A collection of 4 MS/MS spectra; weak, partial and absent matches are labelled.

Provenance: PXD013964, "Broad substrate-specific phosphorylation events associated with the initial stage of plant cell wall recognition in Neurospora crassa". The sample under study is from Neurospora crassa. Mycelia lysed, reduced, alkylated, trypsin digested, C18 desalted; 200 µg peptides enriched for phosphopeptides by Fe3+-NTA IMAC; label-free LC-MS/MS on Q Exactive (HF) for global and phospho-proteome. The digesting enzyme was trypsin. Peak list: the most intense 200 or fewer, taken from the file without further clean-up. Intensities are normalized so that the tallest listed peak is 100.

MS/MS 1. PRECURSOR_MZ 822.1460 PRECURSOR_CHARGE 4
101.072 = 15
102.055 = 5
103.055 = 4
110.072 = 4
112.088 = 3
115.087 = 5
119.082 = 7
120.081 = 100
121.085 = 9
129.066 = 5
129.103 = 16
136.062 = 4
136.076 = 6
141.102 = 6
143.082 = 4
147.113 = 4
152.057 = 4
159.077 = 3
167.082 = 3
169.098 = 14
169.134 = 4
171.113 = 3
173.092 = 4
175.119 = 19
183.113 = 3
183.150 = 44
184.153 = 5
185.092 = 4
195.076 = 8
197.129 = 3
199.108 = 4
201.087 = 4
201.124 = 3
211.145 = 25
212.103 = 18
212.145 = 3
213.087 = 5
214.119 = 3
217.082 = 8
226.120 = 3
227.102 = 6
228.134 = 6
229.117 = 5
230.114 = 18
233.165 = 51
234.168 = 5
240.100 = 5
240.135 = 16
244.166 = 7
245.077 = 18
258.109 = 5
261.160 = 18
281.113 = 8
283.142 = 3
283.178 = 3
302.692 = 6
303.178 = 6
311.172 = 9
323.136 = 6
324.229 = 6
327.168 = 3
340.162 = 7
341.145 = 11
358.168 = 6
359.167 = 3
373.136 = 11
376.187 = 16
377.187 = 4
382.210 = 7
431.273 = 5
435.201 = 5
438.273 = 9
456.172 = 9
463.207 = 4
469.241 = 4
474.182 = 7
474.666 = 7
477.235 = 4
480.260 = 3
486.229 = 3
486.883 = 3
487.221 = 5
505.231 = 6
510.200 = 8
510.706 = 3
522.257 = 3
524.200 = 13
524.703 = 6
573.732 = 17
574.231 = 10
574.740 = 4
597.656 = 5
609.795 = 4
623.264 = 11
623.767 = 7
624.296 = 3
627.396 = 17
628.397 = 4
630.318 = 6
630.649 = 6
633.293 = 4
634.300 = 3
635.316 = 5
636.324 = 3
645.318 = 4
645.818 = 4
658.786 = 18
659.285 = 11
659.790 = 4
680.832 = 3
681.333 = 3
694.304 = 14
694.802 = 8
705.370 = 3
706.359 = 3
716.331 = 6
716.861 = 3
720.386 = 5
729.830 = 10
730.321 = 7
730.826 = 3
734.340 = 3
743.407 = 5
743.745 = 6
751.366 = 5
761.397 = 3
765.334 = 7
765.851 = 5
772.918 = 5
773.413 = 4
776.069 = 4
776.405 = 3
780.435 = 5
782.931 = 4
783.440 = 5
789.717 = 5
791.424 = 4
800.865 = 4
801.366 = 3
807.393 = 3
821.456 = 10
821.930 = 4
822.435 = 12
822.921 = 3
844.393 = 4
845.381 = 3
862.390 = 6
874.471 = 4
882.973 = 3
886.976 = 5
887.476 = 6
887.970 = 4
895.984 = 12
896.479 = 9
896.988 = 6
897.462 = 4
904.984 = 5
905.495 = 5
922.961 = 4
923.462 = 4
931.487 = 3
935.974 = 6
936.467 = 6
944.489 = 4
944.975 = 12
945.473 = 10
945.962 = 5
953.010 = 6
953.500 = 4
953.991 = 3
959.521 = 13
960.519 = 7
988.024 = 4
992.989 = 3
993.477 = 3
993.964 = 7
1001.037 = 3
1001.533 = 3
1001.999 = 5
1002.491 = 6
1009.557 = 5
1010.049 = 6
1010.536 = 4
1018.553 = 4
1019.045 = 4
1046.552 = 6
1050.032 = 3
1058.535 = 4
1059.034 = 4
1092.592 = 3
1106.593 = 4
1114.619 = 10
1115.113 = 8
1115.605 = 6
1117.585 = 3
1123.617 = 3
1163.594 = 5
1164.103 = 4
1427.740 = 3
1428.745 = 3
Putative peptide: FLDEQTQPILNPETEKTS(+79.97)RPSS(+79.97)PVKQR
Certainty: doubtful
Other contenders: FLDEQTQPILNPETEKTSRPS(+79.97)S(+79.97)PVKQR [doubtful]; FLDEQTQPILNPETEKT(+79.97)SRPSS(+79.97)PVKQR [doubtful]; FLDEQTQPILNPET(+79.97)EKTSRPSS(+79.97)PVKQR [doubtful]
The site of the modification is ambiguous.
Neutral mass: 3284.555 Da
Marked peaks, assuming the first:
ion	m/z
imm. Q	101.072
imm. E	102.055
imm. R-NH3	112.088
imm. F	120.081
imm. F M+1	121.085
y1	175.119
a2	233.165
a2 M+1	234.168
b2	261.160
y2	303.178
internal NPE-H2O	323.136
internal PIL	324.229
internal TQP	327.168
internal NPE	341.145
internal DEQ	373.136
b3	376.187
b3 M+1	377.187
y3	431.273
internal PILN	438.273
internal DEQT	474.182
a4	477.235
b4-H2O	487.221
b4	505.231
y5	627.396
y5 M+1	628.397
b5	633.293
b5 M+1	634.300
b6-H2O	716.331
b6	734.340
y7-H3PO4	783.440
b7-H2O	844.393
b7-NH3	845.381
b7	862.390
y16-H3PO4++	944.975
y16-H3PO4++ M+1	945.473
b17++	992.989
y16++	993.964
y17-H3PO4++	1001.999
y18-H3PO4++	1058.535
y18-H3PO4++ M+1	1059.034
y20-H3PO4++	1163.594
y20-H3PO4++ M+1	1164.103

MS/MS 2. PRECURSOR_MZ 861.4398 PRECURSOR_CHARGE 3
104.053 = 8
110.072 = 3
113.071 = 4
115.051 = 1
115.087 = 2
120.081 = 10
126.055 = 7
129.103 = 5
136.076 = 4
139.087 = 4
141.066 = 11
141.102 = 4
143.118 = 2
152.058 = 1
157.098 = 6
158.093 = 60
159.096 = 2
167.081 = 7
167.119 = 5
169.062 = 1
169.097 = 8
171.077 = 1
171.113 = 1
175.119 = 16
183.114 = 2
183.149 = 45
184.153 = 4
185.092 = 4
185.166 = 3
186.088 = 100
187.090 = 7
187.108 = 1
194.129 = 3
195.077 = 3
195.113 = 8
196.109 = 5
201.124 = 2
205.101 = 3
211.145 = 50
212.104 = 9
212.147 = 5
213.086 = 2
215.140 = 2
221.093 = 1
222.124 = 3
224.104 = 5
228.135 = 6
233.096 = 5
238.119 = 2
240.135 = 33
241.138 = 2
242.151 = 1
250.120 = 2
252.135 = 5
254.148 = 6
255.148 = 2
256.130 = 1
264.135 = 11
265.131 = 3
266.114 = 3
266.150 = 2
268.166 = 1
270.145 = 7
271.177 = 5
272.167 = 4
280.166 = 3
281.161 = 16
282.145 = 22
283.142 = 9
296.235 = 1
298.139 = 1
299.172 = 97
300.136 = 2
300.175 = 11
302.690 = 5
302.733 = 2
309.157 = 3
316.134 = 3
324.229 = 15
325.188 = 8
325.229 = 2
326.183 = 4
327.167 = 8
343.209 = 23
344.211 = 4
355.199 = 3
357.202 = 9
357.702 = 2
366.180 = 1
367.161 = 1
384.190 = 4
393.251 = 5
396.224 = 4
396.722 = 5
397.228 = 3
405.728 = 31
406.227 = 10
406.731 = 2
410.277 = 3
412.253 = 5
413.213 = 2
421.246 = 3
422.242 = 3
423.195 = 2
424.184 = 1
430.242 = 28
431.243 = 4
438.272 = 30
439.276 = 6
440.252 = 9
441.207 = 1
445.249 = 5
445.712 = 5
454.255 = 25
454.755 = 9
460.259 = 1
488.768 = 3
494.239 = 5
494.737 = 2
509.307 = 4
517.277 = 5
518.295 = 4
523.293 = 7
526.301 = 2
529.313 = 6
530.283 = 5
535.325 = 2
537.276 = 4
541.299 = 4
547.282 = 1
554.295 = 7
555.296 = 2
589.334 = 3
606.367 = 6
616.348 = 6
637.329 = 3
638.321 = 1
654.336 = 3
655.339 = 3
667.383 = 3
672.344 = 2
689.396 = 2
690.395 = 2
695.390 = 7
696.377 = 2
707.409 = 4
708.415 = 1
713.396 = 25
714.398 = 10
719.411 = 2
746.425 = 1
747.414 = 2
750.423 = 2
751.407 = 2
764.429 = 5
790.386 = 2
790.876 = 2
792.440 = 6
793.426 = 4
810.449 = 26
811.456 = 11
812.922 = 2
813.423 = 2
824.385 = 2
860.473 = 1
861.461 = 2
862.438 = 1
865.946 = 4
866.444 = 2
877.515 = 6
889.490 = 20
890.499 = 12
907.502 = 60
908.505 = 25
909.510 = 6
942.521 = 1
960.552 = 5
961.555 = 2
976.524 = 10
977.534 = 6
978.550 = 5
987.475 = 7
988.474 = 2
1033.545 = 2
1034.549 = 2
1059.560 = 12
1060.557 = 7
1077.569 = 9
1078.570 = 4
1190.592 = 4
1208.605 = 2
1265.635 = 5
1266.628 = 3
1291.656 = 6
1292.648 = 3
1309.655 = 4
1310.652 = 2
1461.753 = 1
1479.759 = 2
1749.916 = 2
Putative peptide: NAIPIINPATGITMTS(+79.97)PPPSVSPAR
Certainty: fairly confident
Other contenders: NAIPIINPATGITMT(+79.97)SPPPSVSPAR [doubtful]
The site of the modification is ambiguous.
Precursor mass error: +0.0 ppm
Bonds covered: 12 of 24
Neutral mass: 2581.298 Da
Marked peaks, assuming the first:
ion	m/z
imm. M	104.053
internal PA-CO	141.102
internal GI-CO	143.118
internal PS-CO	157.098
a2	158.093
a2 M+1	159.096
internal PS-H2O	167.081
internal PP-CO	167.119
b2-NH3	169.062
internal PA	169.097
internal GI	171.113
y1	175.119
internal IP-CO	183.149
internal IP-CO M+1	184.153
internal PS	185.092
b2	186.088
b2 M+1	187.090
internal SV	187.108
internal PP	195.113
internal TM-CO	205.101
internal IP	211.145
internal NP	212.104
internal IP M+1	212.147
internal IT	215.140
internal IN	228.135
internal TM	233.096
internal SPA-H2O	238.119
internal PAT-H2O	252.135
internal SPA	256.130
internal PAT	270.145
a3	271.177
b3-H2O	281.161
b3-NH3	282.145
internal NPA	283.142
b3	299.172
b3 M+1	300.175
internal IPI	324.229
internal INP	325.188
internal IPI M+1	325.229
y3-NH3	326.183
internal PATG	327.167
y3	343.209
y3 M+1	344.211
internal VSPA	355.199
y7++	357.202
y7++ M+1	357.702
internal NPAT	384.190
b4	396.224
y8-H2O++	396.722
y8++	405.728
y8++ M+1	406.227
y8++ M+2	406.731
y4-NH3	413.213
y4	430.242
y4 M+1	431.243
internal PIIN	438.272
internal PIIN M+1	439.276
internal PATGI	440.252
y9-H2O++	445.249
y9++	454.255
y9++ M+1	454.755
y10-H3PO4++	488.768
b5	509.307
y5	529.313
internal PIINP	535.325
internal PATGIT	541.299
internal PIINPA	606.367
y6	616.348
y13-H3PO4++	655.339
y7-H2O	695.390
y7	713.396
y7 M+1	714.398
b7-NH3	719.411
y8-H2O	792.440
y8-NH3	793.426
y8	810.449
y8 M+1	811.456
y9-H2O	889.490
y9-H2O M+1	890.499
y9	907.502
y9 M+1	908.505
y9 M+2	909.510
y10-H3PO4	976.524
y10-H3PO4 M+1	977.534
y11-H3PO4	1077.569
y11-H3PO4 M+1	1078.570
y12-H3PO4	1208.605
p++	1291.656
y13-H3PO4	1309.655
y13-H3PO4 M+1	1310.652
y15-H3PO4	1479.759

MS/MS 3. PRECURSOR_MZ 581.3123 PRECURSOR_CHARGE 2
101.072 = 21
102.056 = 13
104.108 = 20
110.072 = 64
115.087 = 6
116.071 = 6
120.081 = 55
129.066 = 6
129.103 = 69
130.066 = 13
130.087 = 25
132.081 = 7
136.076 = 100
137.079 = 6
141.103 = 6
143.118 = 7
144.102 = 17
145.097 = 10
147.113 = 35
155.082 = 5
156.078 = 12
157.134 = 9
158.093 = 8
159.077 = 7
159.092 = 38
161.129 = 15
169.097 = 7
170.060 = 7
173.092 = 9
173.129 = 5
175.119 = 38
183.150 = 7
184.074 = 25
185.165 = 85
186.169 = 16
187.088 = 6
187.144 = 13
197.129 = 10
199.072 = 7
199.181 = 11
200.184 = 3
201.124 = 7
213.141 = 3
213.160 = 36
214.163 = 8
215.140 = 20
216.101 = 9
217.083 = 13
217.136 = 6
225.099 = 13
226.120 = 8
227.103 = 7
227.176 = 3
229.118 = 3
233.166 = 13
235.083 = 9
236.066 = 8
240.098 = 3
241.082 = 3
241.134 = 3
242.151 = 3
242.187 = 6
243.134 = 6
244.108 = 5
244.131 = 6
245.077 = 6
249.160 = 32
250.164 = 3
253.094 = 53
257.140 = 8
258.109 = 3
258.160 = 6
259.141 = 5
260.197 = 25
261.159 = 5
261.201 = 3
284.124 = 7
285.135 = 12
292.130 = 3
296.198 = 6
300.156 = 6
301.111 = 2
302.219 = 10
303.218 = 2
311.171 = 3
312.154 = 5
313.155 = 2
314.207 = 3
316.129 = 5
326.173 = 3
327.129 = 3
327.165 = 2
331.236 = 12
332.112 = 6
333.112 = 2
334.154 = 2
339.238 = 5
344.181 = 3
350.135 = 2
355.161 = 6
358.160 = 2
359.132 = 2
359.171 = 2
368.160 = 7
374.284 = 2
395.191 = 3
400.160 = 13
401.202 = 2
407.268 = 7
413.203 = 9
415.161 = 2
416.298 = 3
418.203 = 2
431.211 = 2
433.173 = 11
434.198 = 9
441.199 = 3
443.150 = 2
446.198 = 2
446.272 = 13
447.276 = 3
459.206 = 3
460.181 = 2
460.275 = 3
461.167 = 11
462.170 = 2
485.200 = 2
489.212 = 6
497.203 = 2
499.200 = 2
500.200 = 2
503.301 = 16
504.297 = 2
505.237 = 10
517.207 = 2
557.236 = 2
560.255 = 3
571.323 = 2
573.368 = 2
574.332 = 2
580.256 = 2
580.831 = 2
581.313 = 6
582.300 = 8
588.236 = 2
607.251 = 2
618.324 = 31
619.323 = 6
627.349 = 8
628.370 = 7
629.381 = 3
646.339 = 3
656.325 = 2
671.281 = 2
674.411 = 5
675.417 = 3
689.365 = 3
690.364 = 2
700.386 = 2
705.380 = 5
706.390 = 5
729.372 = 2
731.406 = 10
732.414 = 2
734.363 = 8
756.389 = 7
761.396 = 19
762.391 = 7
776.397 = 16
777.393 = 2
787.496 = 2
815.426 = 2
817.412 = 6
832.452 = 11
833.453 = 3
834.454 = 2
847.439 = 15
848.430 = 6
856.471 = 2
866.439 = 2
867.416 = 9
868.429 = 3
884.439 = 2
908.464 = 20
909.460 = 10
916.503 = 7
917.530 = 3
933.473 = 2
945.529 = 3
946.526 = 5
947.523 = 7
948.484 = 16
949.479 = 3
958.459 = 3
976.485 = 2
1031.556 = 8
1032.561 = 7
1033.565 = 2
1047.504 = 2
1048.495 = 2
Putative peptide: DTLTILAGSDR
Certainty: fairly confident
Other contenders: none
Precursor mass error: +5.4 ppm
Bonds covered: 7 of 10
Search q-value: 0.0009
Neutral mass: 1160.610 Da
Marked peaks:
ion	m/z
y1-NH3	158.093
y1	175.119
b2-H2O	199.072
b2	217.083
b3-H2O	312.154
b3-H2O M+1	313.155
y3-H2O	359.171
b4-H2O	413.203
b4	431.211
y4	434.198
y5	505.237
p++	581.313
y6	618.324
y6 M+1	619.323
y7	731.406
y7 M+1	732.414
y8-NH3	815.426
y8	832.452
y8 M+1	833.453
y8 M+2	834.454
y9	945.529

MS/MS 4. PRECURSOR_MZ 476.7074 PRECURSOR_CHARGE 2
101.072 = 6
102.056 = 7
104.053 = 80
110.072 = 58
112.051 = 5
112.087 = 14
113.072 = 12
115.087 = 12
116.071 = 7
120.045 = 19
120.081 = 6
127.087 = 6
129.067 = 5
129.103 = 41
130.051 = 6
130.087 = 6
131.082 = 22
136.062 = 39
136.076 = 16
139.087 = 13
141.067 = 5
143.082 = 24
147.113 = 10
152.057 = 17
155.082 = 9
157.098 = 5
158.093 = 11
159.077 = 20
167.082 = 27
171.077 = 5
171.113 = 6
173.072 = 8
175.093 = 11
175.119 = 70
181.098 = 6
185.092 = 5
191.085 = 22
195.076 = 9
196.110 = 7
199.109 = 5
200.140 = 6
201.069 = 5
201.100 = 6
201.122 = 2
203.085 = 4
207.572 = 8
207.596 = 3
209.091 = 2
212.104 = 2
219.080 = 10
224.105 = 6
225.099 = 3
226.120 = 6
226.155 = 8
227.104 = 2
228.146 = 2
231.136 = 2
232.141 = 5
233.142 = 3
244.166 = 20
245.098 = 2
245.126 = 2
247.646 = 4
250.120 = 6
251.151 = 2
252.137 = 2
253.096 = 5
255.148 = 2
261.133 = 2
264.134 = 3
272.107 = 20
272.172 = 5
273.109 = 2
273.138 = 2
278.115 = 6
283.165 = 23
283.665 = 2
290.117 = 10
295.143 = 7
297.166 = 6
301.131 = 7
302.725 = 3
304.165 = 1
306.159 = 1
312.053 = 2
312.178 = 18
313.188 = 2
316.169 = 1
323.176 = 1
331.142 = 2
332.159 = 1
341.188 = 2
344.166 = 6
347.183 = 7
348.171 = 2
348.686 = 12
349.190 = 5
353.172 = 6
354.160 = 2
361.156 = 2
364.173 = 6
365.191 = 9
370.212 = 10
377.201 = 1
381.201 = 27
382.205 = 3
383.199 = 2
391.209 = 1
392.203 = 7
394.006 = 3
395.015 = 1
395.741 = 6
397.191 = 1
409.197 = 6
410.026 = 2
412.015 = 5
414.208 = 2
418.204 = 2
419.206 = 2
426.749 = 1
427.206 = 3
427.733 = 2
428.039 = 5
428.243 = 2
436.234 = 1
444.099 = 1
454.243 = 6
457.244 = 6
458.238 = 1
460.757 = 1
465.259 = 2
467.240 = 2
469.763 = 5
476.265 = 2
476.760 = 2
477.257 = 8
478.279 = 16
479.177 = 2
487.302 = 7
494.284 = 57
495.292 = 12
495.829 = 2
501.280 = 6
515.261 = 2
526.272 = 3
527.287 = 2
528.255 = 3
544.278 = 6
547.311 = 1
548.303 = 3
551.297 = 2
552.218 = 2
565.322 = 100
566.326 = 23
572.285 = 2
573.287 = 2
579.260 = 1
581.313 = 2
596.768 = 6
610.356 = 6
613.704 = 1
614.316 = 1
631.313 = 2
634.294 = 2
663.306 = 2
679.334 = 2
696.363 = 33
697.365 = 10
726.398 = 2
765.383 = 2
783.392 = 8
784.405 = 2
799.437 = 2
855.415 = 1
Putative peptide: ASMAIS(+79.97)HR
Certainty: confident
Other contenders: none
Precursor mass error: +0.5 ppm
Bonds covered: 6 of 7
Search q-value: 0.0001
Neutral mass: 951.400 Da
Marked peaks:
ion	m/z
imm. M	104.053
imm. H	110.072
imm. R-NH3	112.087
a2	131.082
b2-H2O	141.067
y1-NH3	158.093
b2	159.077
y1	175.119
internal SM-CO	191.085
internal SM-H2O	201.069
internal MA	203.085
internal SM	219.080
y4-H3PO4++	247.646
b3-H2O	272.107
b3-H2O M+1	273.109
y5-H3PO4++	283.165
y5-H3PO4++ M+1	283.665
b3	290.117
y2	312.178
internal MAI	316.169
y6-H3PO4++	348.686
y6-H3PO4++ M+1	349.190
b4	361.156
y3-H3PO4	381.201
y3-H3PO4 M+1	382.205
y7-H3PO4++	392.203
y3	479.177
y4-H3PO4	494.284
y4-H3PO4 M+1	495.292
y5-H3PO4	565.322
y5-H3PO4 M+1	566.326
y5	663.306
y6-H3PO4	696.363
y6-H3PO4 M+1	697.365
y7-H3PO4	783.392